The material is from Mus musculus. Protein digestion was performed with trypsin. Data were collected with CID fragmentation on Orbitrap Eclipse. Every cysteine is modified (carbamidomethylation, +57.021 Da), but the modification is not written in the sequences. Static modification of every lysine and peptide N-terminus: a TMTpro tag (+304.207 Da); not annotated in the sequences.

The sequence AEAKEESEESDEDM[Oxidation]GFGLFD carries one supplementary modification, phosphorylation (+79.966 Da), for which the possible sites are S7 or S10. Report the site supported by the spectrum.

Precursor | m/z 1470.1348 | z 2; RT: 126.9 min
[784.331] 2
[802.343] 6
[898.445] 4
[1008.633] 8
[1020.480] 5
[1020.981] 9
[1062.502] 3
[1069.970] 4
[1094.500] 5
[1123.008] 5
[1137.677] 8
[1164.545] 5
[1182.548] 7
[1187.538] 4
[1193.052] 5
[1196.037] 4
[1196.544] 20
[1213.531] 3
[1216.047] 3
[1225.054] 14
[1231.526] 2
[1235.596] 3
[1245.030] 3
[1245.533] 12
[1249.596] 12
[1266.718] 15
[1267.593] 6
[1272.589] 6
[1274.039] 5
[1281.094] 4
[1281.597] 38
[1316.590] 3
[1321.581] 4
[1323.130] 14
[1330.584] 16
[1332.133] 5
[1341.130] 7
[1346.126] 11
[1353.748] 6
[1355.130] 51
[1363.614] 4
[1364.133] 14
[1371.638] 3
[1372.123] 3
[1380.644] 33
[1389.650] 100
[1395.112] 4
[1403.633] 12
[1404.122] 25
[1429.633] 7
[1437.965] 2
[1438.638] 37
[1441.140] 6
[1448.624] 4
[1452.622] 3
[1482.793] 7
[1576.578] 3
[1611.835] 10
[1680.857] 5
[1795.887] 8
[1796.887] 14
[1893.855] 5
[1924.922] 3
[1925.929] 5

Localized to S10: AEAKEESEES[Phospho]DEDM[Oxidation]GFGLFD. Checked against b7+ at 1353.748, b8+ at 1482.793 and b9+ at 1611.835: S10 fits, no fit for S7.

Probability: 0.99
What each peak is: 784.331 is y7-H2O+; 802.343 is y7+; 898.445 is b11-H3PO4++; 1008.633 is b4+; 1020.480 is b13-H3PO4++; 1020.981 is b13-H3PO4++ iso1; 1137.677 is b5+; 1196.037 is b16-H3PO4++; 1245.030 is b16++; 1266.718 is b6+; 1281.094 is b18-H3PO4++; 1321.581 is b18-NH3++; 1353.748 is b7+; 1395.112 is b19-NH3++; 1482.793 is b8+; 1611.835 is b9+; 1680.857 is b10-H3PO4+; 1795.887 is b11-H3PO4+; 1796.887 is b11-H3PO4+ iso1; 1893.855 is b11+; 1924.922 is b12-H3PO4+; 1925.929 is b12-H3PO4+ iso1